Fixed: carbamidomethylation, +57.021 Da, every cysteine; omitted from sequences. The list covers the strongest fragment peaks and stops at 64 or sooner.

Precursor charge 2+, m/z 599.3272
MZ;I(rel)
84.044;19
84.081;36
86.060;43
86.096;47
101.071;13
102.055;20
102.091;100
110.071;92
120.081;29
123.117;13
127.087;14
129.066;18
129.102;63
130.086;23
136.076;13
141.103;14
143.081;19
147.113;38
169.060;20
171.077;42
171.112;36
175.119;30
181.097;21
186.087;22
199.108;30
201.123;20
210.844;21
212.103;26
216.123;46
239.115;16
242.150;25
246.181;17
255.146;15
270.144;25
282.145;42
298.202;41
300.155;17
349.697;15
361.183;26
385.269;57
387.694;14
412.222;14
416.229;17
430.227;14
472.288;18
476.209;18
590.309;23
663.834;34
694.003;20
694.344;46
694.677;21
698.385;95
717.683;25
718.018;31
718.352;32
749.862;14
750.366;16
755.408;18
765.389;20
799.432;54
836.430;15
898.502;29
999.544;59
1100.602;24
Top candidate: PTTVTPETVPR - near certain, 99%
Molecular formula: C52H88N14O18
Calculated monoisotopic mass: 1196.6401 Da
Intensity explained: 28%
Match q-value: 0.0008
Protein match: Target of Nesh-SH3 (ABI3BP, Q7Z7G0)
Taxon: Homo sapiens
Precursor neutral mass: 1196.640 Da
Residues whose order the peaks leave open: P6-E7, T8-P10
Fragment assignments: 84.04 Imm-E-H2O; 102.06 Imm-E; 171.11 a2; 175.12 y1; 181.10 b2-H2O; 199.11 b2; 255.15 y2-NH3; 282.15 b3-H2O; 300.16 b3; 349.70 y6^2; 472.29 y4; 698.39 y6; 799.43 y7; 898.50 y8; 999.54 y9; 1100.60 y10

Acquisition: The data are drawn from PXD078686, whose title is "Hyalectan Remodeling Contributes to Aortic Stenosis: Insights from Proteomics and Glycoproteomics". Source organism: Homo sapiens. The digestion used trypsin. Spectra from Q Exactive HF, fragmentation method HCD.